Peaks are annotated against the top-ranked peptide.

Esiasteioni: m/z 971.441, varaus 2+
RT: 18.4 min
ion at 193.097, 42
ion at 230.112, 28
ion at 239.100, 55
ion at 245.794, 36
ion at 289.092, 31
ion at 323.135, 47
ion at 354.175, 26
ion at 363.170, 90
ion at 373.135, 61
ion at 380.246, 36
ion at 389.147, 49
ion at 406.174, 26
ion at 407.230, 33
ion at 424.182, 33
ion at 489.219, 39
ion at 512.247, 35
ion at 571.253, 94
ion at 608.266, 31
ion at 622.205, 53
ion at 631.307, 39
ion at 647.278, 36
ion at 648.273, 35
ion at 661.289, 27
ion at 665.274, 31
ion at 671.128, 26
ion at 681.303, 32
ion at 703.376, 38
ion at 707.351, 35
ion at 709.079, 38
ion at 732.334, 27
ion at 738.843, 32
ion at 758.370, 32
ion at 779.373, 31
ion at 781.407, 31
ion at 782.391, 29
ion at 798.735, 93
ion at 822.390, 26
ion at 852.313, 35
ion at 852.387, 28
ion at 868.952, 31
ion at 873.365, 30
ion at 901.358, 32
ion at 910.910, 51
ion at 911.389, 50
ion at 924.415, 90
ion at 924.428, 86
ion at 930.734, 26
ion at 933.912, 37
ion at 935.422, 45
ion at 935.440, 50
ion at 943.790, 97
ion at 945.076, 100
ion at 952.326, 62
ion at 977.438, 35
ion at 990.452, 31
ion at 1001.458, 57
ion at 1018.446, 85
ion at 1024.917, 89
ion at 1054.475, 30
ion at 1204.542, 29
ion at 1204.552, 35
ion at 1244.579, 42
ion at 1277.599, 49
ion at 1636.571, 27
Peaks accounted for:
239.100 → y2+
424.182 → y4+
571.253 → y5+
924.415 → y8+
1277.599 → y11+
608.266 → b5+
1018.446 → b9+
406.174 → y4-H2O+
647.278 → b6-H2O+
648.273 → b6-NH3+
873.365 → b8-NH3+
Interpretation: YSQQTGPQQPQQFQGYG, probable
Monoisotopic mass: 1940.8653 Da
Cleavages seen: 6 of 16
Neutral mass: 1940.867 Da

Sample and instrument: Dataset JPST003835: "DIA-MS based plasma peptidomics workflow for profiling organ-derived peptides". Biological source: Mus musculus. The sample: material: kidney; extract: endogenous peptide extract. The analysis was done without digesting the sample with a protease. Instrument used: timsTOF HT.